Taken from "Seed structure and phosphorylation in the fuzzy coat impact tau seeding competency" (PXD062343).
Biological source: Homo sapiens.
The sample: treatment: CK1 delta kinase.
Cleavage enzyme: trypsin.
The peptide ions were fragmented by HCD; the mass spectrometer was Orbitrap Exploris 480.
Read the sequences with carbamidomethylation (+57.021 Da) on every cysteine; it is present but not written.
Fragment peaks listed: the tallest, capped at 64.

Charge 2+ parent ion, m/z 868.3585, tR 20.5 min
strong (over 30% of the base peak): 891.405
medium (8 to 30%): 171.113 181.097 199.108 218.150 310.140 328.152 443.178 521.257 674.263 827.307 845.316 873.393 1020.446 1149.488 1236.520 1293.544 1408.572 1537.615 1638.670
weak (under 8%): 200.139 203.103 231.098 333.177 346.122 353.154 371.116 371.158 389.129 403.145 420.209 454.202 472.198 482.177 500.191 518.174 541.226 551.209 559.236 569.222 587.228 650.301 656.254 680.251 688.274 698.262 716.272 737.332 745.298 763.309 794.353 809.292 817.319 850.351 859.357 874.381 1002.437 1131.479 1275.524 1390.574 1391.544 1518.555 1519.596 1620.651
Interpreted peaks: 218.150 = y2 +AK, 333.177 = y3 +D, 420.209 = y4 +S, 521.257 = y5 +T, 650.301 = y6 +E, 737.332 = y7 +S, 794.353 = y8 +G, 891.405 = y9 +P, 1020.446 = y10 +E, 1149.488 = y11 +E, 1236.520 = y12 +S, 1293.544 = y13 +G, 1408.572 = y14 +D, 1537.615 = y15 +E, 1638.670 = y16 +T, 199.108 = b2 +PT, 328.152 = b3 +E, 443.178 = b4 +D, 587.228 = b6 +GS, 716.272 = b7 +E, 845.316 = b8 +E, 200.139 = y2-H2O, 873.393 = y9-H2O, 874.381 = y9-NH3, 1002.437 = y10-H2O, 1131.479 = y11-H2O, 1275.524 = y13-H2O, 1391.544 = y14-NH3, 1519.596 = y15-H2O, 1620.651 = y16-H2O, 181.097 = b2-H2O, 310.140 = b3-H2O, 569.222 = b6-H2O, 698.262 = b7-H2O, 827.307 = b8-H2O, 171.113 = a2, 559.236 = a6, 688.274 = a7, 817.319 = a8, 859.357 = parent-H2O(2+), 203.103 = internal TE-CO, 231.098 = internal TE, 346.122 = internal TED, 371.158 = internal EPGS, 389.129 = internal EDGS, 403.145 = internal TEDG
Assignment: PTEDGSEEPGSETSDAK
P(correct): 99%
Calculated monoisotopic mass: 1734.7068 Da | Precursor error: -2.5 ppm | Cleavages seen: 15 of 16 | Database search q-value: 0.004 | Organism: Homo sapiens | Termini: one end was not made by the enzyme | Order not shown by the fragments: A16-K17